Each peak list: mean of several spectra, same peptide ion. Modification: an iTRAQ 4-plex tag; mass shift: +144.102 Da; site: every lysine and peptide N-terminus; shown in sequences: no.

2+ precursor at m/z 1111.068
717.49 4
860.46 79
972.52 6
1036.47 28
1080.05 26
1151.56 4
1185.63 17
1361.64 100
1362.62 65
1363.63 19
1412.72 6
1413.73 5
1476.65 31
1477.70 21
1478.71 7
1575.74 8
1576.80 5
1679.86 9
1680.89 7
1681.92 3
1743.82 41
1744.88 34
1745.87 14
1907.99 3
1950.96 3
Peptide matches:
- GIYPAVDPLDSTSTM(+15.99)LQPR [0.90]
Modified residues: oxidation on M15
Matched intensity: 80%
Source protein: ATP synthase subunit beta, chloroplastic (atpB, P19366)
Species: Arabidopsis thaliana
Peak annotations:
717.49 4 a6
860.46 79 b7
972.52 6 ?
1036.47 28 y9
1080.05 26 ?
1151.56 4 y10
1185.63 17 b10
1361.64 100 y12
1362.62 65 y12 M+1
1363.63 19 ?
1412.72 6 ?
1413.73 5 ?
1476.65 31 y13
1477.70 21 y13 M+1
1478.71 7 ?
1575.74 8 y14
1576.80 5 y14 M+1
1679.86 9 ?
1680.89 7 ?
1681.92 3 ?
1743.82 41 y16
1744.88 34 y16 M+1
1745.87 14 ?
1907.99 3 ?
1950.96 3 ?

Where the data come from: Biological source: Arabidopsis thaliana. Method used for fragmentation: CID. Fragment m/z values are accurate only to about 0.5.